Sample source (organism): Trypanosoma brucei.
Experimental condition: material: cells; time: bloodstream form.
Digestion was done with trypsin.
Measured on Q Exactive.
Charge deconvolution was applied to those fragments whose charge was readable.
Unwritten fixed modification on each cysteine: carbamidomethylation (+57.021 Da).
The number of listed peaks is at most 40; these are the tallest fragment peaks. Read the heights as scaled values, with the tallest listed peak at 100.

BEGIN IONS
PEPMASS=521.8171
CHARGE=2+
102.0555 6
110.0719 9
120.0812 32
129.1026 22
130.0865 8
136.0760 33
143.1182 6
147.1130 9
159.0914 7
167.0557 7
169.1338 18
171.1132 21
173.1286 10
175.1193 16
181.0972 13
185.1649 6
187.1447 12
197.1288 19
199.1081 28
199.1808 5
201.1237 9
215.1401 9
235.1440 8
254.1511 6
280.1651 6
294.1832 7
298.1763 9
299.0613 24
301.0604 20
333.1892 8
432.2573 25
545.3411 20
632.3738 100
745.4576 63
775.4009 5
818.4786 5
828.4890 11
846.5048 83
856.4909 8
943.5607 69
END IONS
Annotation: 175.1193 = y1 | 333.1892 = y3 | 432.2573 = y4 | 545.3411 = y5 | 632.3738 = y6 | 745.4576 = y7 | 846.5048 = y8 | 943.5607 = y9 | 197.1288 = b2 | 298.1763 = b3 | 828.4890 = y8-H2O | 280.1651 = b3-H2O | 169.1338 = a2 | 171.1132 = internal PT-CO | 173.1286 = internal IS-CO | 181.0972 = internal PT-H2O | 187.1447 = internal TI-CO | 199.1081 = internal PT | 201.1237 = internal IS | 215.1401 = internal TI
Ranking:
- VPTISIVTGR [very strong, 99%]
Modifications: none
Explained intensity: 70%
Backbone bonds with an ion: 8 of 9
From protein: Acetyl-CoA carboxylase, putative (Tb08.10K10.720, Q57YR7)
Position in protein: 1667-1676
Specificity: one end was not made by the enzyme